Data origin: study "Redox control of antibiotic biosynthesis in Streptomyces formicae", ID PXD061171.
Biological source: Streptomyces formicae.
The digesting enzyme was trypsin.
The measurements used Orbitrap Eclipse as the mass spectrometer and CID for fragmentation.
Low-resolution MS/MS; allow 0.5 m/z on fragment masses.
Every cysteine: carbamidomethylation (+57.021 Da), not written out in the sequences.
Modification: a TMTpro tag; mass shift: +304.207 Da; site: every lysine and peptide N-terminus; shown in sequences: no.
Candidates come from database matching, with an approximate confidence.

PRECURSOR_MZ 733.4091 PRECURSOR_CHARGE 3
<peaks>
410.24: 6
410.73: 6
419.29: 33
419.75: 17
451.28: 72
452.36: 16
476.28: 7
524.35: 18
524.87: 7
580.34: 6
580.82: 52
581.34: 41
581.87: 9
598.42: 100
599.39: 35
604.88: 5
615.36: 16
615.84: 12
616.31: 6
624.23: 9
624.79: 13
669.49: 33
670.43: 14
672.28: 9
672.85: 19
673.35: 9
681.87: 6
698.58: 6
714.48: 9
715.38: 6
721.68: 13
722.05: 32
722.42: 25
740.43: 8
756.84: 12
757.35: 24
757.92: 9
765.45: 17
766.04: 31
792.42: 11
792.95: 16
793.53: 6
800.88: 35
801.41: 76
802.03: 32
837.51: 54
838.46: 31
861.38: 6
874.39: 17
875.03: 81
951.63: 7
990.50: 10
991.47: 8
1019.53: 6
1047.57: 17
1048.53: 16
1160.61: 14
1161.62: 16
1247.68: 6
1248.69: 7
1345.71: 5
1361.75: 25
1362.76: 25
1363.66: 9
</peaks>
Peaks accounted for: 451.28 -> y1+, 598.42 -> y2+, 669.49 -> y3+, 740.43 -> y4+, 837.51 -> y5+, 419.29 -> y5++, 951.63 -> y6+, 476.28 -> y6++, 604.88 -> y9++, 615.36 -> b2+, 714.48 -> b3+, 861.38 -> b4+, 990.50 -> b5+, 1047.57 -> b6+, 524.35 -> b6++, 1160.61 -> b7+, 580.82 -> b7++, 1247.68 -> b8+, 624.79 -> b8++, 1361.75 -> b9+, 765.45 -> b11++, 801.41 -> b12++, 580.34 -> y2-H2O+, 722.42 -> y4-H2O+, 672.28 -> b9-H2O++, 1019.53 -> a6+, 874.39 -> b13++ or y13++, 599.39 -> y2+ isotope, 670.43 -> y3+ isotope, 715.38 -> b3+ isotope, 838.46 -> y5+ isotope, 991.47 -> b5+ isotope, 1362.76 -> b9+ isotope
Match: FYVFEGISNPAAFK
Estimated probability: 99%
Elemental formula: C94[13C]14H158N18[15N]4O26; Monoisotopic mass: 2197.2069 Da; Mass error: -0.6 ppm; Intensity explained: 60%; Cleavages seen: 12 of 13; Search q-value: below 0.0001; From protein: Heme oxygenase (KY5_2267, A0A291Q719); Taxon: Streptomyces formicae; Measured neutral mass: 2197.205 Da; Residues the ladder does not order: F1-Y2